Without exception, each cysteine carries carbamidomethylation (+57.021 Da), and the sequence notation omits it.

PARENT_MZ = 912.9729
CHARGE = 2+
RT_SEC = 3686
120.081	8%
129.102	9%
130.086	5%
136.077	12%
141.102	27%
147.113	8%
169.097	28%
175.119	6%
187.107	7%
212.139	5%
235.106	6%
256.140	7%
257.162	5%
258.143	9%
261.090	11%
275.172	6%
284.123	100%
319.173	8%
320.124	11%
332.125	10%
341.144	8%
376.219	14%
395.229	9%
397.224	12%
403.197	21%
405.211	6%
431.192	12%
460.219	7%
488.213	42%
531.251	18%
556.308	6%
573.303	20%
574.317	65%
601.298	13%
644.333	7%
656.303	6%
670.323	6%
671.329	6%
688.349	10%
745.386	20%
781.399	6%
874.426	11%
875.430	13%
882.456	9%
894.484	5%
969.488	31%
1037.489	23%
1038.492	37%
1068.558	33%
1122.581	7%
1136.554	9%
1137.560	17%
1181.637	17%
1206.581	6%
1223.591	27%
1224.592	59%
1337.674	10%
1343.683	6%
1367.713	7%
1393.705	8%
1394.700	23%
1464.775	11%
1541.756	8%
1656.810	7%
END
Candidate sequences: unknown
Precursor neutral mass: 1823.931 Da

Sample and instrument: Sample details: organism: Metallosphaera javensis and Candidatus Micrarchaeota ARM-1; material: whole cells; treatment: co-culture with symbiont ARM-1. The enzyme used for digestion was trypsin. MS instrument: Orbitrap Exploris 480 | fragmentation: HCD.